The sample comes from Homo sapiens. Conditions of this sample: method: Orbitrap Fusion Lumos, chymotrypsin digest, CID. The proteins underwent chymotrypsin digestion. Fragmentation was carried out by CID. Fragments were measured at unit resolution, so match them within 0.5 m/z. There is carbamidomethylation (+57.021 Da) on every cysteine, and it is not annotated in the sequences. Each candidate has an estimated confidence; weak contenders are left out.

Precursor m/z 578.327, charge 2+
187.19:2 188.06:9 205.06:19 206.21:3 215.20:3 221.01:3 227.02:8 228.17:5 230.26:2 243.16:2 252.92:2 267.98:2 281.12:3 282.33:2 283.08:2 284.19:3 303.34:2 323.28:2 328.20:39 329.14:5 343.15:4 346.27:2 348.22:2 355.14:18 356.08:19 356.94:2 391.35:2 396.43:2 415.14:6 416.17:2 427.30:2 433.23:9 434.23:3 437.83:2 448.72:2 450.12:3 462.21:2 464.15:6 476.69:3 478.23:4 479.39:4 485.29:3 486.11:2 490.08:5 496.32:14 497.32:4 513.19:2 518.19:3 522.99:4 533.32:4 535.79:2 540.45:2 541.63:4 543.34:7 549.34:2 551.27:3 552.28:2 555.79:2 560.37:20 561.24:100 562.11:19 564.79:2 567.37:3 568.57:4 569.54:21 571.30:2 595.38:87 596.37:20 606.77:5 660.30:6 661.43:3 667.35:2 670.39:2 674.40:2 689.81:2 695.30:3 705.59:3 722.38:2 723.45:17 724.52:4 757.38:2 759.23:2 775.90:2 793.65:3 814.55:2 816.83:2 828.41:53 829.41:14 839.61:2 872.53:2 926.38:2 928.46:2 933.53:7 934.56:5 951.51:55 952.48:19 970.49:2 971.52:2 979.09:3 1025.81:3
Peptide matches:
1) LLTPAVQDLW - 99%
PTMs: none; Molecular formula: C55H86N12O15; Matched intensity: 68%; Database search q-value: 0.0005; Neutral mass: 1154.639 Da; Order not fixed by the main ion series: L1-T3, P4-A5, D8-L9
Ions assigned: y1-17 at 188.06, y1 at 205.06, b3 at 328.20, y3-18 at 415.14, y3 at 433.23, y3 M+1 at 434.23, b5-18 at 478.23, b5 at 496.32, b5 M+1 at 497.32, y4 at 561.24, y4 M+1 at 562.11, a6 at 567.37, precursor-18^2+ at 569.54, b6 at 595.38, b6 M+1 at 596.37, y5 at 660.30, y5 M+1 at 661.43, b7 at 723.45, b7 M+1 at 724.52, y7 at 828.41, y7 M+1 at 829.41, b9-18 at 933.53, b9 at 951.51, b9 M+1 at 952.48